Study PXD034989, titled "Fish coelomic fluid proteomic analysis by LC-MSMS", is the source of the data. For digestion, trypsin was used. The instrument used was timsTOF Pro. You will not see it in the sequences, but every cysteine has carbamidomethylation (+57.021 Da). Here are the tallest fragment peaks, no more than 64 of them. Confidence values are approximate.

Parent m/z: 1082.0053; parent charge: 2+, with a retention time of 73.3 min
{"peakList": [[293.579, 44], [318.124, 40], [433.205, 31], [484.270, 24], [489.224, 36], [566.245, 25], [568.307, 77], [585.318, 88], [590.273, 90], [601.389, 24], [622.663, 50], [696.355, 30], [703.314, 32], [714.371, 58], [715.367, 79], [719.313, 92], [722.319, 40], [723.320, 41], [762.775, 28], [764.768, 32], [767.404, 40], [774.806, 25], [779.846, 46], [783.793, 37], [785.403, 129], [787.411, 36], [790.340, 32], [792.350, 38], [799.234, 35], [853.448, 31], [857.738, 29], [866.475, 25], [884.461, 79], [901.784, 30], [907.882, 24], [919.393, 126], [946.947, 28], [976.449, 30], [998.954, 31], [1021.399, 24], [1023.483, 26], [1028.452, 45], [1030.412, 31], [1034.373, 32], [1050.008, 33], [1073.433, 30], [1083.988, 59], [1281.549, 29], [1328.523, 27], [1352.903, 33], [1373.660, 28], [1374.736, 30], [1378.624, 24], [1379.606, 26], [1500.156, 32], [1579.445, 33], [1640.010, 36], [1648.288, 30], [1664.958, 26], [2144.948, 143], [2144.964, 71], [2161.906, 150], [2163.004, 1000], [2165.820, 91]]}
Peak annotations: y4 (489.22), y5 +T (590.27), y6 +E (719.31), y7 +A (790.34), y8 +E (919.39), y12 (1378.62), b5 (585.32), b6 +E (714.37), b7 +A (785.40), b8 +V (884.46), b12 (1373.66), y2-NH3 (318.12), b5-NH3 (568.31), b6-H2O (696.36), b7-H2O (767.40), b8-H2O (866.48), parent (2163.00)
Best candidate: TLQELEAVCSLEAETGPCR (confident, 99%)
PTMs: only the fixed ones
Formula: C88H147N25O34S2
Theoretical neutral mass: 2161.9984 Da
Error: -1.1 ppm
Matched intensity: 51%
Bonds covered: 9 of 18
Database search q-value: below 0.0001
Precursor neutral mass: 2161.996 Da
Order taken from the database: T1-L5, C9-L11, G16-R19